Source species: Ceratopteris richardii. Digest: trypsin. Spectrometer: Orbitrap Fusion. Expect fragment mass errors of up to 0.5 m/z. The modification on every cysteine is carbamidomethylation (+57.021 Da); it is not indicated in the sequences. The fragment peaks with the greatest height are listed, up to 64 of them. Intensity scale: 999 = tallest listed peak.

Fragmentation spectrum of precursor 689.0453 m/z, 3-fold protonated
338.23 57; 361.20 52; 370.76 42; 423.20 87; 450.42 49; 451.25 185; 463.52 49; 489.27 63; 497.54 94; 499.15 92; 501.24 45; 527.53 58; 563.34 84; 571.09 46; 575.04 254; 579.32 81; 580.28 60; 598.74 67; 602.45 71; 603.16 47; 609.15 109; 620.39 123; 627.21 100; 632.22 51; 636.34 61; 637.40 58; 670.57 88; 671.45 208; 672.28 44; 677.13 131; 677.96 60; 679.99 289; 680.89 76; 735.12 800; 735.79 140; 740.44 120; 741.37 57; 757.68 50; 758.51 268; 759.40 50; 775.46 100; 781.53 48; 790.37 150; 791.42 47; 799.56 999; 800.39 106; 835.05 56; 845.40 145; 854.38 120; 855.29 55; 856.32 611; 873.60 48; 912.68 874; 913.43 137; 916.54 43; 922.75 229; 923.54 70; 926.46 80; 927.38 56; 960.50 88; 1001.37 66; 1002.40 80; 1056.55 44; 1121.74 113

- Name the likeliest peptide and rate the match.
  1. QILIEPVFAQWIQSAHGK	almost certain, 99%

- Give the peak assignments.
  b4-NH3 451.25
y5 499.15
y10²⁺ 563.34
b5-H2O 579.32
y6 627.21
y13²⁺ 735.12
y7 740.44
y7+i 741.37
y14-H2O²⁺ 790.37
y14²⁺ 799.56
y15²⁺ 856.32
y16²⁺ 912.68
y8 926.46
y8+i 927.38